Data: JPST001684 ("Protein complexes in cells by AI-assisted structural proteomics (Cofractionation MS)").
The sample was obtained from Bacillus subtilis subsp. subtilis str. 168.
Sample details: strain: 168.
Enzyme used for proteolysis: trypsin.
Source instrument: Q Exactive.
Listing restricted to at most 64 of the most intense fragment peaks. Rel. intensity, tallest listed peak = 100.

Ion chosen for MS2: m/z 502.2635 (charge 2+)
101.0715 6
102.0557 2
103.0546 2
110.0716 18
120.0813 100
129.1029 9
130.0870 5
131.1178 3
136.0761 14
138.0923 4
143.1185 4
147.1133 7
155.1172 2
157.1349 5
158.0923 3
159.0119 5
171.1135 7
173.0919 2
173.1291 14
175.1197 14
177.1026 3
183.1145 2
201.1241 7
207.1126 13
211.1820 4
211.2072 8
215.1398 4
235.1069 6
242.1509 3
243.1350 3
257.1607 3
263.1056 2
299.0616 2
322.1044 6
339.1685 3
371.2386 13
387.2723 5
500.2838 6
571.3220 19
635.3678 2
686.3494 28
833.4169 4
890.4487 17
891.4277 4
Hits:
1. LGFN[Deamidated]AEPVR 0.99
PTMs: deamidation on N4
Calculated mass: 1002.5134 Da
Mass error: -1.0 ppm
Bond coverage: 6 of 8
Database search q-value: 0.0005
Organism: Bacillus subtilis
Measured neutral mass: 1002.512 Da
Peak labels:
m/z 102.0557: imm. E
m/z 120.0813: imm. F
m/z 143.1185: a2
m/z 158.0923: y1-NH3
m/z 171.1135: b2
m/z 175.1197: y1
m/z 235.1069: internal FN[Deamidated]-CO
m/z 257.1607: y2-NH3
m/z 263.1056: internal FN[Deamidated]
m/z 371.2386: y3
m/z 500.2838: y4
m/z 571.3220: y5
m/z 686.3494: y6
m/z 833.4169: y7